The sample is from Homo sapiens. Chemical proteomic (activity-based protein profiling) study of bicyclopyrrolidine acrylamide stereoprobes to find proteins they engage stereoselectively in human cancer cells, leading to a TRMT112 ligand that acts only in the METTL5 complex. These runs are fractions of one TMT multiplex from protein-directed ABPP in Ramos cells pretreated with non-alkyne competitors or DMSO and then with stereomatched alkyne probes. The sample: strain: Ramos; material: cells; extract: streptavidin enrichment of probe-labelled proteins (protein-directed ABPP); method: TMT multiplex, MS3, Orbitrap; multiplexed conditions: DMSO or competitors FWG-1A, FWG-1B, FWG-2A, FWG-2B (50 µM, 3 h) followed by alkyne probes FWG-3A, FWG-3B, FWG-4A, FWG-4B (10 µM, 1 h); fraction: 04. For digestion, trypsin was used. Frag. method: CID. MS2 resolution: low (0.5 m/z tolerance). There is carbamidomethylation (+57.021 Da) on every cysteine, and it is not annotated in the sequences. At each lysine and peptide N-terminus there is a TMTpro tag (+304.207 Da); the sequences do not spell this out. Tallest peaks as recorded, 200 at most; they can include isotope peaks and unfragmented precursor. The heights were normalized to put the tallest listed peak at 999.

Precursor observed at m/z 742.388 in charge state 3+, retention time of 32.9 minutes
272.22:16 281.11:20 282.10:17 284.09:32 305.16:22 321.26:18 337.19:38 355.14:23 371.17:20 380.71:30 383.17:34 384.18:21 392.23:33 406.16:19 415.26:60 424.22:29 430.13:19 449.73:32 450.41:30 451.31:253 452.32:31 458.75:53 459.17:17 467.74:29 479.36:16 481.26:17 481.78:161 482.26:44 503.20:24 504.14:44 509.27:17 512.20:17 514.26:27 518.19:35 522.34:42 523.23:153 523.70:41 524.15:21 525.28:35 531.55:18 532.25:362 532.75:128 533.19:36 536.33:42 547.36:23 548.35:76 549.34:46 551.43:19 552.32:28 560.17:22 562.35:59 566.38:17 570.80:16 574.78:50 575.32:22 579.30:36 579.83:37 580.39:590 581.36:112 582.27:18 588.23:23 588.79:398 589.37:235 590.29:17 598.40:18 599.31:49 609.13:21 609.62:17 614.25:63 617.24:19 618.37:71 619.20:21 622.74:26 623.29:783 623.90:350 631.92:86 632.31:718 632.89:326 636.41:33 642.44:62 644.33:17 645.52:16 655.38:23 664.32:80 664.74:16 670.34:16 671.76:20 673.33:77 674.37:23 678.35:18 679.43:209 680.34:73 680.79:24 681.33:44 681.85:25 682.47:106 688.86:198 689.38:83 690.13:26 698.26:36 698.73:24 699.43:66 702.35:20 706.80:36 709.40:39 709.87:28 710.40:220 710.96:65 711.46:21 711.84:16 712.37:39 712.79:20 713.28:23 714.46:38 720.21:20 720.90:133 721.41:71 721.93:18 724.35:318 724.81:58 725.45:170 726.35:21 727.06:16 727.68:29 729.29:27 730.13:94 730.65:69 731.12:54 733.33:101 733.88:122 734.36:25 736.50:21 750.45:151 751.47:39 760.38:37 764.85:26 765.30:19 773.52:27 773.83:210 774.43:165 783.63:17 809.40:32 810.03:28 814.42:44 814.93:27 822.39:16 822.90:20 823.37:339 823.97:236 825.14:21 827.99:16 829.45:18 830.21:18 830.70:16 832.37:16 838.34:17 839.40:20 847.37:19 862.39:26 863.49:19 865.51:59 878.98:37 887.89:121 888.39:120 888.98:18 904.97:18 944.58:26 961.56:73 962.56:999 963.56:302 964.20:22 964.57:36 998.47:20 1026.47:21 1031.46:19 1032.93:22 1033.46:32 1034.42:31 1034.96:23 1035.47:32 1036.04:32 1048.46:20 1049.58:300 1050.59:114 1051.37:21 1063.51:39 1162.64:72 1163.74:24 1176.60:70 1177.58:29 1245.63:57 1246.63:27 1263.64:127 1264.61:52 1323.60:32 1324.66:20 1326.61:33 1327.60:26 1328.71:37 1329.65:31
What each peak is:
451.31: y1 +K
580.39: y2 +E
679.43: y3 +V
750.45: y4 +A
865.51: y5 +D
962.56: y6 +P
481.78: y6^2+
1049.58: y7 +S
1162.64: y8 +L
733.88: y11^2+ +SSE
392.23: b1 +S
536.33: b3 +SG
673.33: b4 +H
760.38: b5 +S
1063.51: b8 +SSE
532.25: b8^2+
1176.60: b9 +L
588.79: b9^2+
1263.64: b10 +S
632.31: b10^2+
773.83: b13^2+ +PDA
823.37: b14^2+ +V
887.89: b15^2+ +E
562.35: y2-18
944.58: y6-18
724.35: y11-18^2+
655.38: b4-18
523.23: b8-18^2+
623.29: b10-18^2+
452.32: y1 M+1
581.36: y2 M+1
674.37: b4 M+1
680.34: y3 M+1
751.47: y4 M+1
963.56: y6 M+1
1050.59: y7 M+1
1163.74: y8 M+1
1177.58: b9 M+1
1264.61: b10 M+1
Plausible peptides:
  SSGHSSSELSPDAVEK (confidence 99%)
Chemical formula: C81[13C]14H155N21[15N]4O35 | Calculated monoisotopic mass: 2224.1469 Da | From protein: Serine/arginine repetitive matrix protein 2 (SRRM2, Q9UQ35) | Residues: 1378-1393